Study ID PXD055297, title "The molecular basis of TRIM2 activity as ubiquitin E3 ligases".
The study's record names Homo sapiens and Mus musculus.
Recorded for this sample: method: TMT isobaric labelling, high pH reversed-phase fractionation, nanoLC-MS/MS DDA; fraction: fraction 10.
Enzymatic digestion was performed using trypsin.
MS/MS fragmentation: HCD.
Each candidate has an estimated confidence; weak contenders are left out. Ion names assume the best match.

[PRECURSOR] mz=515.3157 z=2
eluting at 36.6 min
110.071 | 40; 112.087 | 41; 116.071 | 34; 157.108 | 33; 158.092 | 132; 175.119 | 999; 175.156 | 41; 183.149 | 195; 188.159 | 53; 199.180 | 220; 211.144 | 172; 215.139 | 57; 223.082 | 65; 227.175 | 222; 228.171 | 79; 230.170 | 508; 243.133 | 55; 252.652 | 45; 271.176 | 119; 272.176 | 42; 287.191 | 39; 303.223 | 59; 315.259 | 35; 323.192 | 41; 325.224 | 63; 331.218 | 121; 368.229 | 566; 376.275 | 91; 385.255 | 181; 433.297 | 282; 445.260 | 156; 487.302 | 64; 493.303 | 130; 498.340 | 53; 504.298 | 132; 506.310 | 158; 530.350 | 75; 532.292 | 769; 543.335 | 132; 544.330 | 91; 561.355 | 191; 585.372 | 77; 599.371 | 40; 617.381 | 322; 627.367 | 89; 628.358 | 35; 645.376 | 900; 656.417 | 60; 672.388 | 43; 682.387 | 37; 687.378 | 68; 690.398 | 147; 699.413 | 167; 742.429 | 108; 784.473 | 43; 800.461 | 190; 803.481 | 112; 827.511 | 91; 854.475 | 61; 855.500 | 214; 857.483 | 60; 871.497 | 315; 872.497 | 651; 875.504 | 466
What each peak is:
175.12	y1 +R
385.26	y3 +PL
498.34	y4 +L
585.37	y5 +S
699.41	y6 +N
331.22	b1 +[+229.1629]-T
445.26	b2 +N
532.29	b3 +S
645.38	b4 +L
742.43	b5 +P
157.11	y1-H2O
158.09	y1-NH3
271.18	y2-NH3
368.23	y3-NH3
682.39	y6-NH3
627.37	b4-H2O
303.22	a1
504.30	a3
617.38	a4
506.31	precursor-H2O++
183.15	internal-LP-CO
211.14	internal-LP
112.09	R-NH3 immonium
230.17	whole tag
Peptide: [+229.1629]-TNSLPLR
Confidence: 98%
Calculated mass: 1028.6181 Da
Residues the ladder does not order: none